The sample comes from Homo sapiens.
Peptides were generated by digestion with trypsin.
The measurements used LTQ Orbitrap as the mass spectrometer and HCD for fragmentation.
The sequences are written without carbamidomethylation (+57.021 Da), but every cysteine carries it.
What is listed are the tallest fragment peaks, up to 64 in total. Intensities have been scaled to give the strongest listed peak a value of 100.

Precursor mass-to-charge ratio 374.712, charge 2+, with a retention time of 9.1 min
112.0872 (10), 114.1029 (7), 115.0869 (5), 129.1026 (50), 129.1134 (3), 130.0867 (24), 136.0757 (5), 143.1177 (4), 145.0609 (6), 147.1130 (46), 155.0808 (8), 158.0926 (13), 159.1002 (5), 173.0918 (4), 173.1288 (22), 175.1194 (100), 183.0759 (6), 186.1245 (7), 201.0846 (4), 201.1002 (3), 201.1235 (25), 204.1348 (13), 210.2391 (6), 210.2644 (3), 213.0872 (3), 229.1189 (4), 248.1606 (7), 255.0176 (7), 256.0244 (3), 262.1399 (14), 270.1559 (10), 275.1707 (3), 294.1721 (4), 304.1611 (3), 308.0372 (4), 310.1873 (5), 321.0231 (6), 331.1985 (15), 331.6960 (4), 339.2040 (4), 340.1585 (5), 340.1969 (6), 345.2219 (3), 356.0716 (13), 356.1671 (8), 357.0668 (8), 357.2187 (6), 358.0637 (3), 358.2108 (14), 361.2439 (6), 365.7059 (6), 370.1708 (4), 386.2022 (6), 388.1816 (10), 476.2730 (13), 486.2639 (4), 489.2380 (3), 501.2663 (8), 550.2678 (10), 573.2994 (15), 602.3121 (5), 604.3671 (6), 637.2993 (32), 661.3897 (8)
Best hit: SGKDLTK
How sure: 0.90
Runners-up: none
Monoisotopic mass: 747.4127 Da; Source protein: Protein SET (SET, Q01105); Location: 175-181; Species: Homo sapiens; Residues the ladder does not order: none
Annotation: 129.1026 [y1-H2O], 130.0867 [y1-NH3], 145.0609 [b2], 147.1130 [y1], 248.1606 [y2], 294.1721 [y5-NH3++], 331.1985 [y6++], 361.2439 [y3], 365.7059 [precursor-H2O++], 370.1708 [b4-H2O], 388.1816 [b4], 476.2730 [y4], 501.2663 [b5], 602.3121 [b6], 604.3671 [y5], 661.3897 [y6]